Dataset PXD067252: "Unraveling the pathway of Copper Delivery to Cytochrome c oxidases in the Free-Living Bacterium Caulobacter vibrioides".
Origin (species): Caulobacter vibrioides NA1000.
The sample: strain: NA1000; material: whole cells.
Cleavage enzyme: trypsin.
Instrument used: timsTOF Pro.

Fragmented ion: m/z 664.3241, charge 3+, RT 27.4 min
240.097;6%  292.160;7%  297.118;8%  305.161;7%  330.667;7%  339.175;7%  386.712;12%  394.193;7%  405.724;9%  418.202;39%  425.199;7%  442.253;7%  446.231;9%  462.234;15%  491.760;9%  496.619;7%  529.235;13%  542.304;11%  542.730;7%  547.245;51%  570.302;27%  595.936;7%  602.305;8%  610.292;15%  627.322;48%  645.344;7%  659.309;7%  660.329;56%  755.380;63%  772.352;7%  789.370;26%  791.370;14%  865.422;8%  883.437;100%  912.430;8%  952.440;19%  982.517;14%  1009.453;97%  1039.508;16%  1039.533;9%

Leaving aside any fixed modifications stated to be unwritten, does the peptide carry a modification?
No, there is none to report.

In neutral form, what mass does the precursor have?
Result 1989.950 Da; calc: (m/z − 1.00728) × 3.

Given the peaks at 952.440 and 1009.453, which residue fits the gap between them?
They sit 57.013 apart, and that matches glycine (G) (residue mass 57.021).

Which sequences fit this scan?
RGLNEGQQVGYELEQDR
P(correct): 0.99

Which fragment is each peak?
305.161 = b6-H2O(2+), 330.667 = y5(2+), 418.202 = y3, 491.760 = b9(2+), 529.235 = y4-H2O, 542.304 = a5, 547.245 = y4, 570.302 = b5, 610.292 = b6-NH3, 627.322 = b6, 660.329 = y5, 755.380 = b7, 772.352 = y6-NH3, 789.370 = y6, 865.422 = b8-H2O, 883.437 = b8, 952.440 = y7, 982.517 = b9, 1009.453 = y8, 1039.533 = b10

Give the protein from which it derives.
Cold shock protein (cspC, D9HP82), residues 147 to 163.

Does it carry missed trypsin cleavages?
Cleavage did not occur after R1; the total is 1.

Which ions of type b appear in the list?
b5, b6, b7, b8, b9 and b10.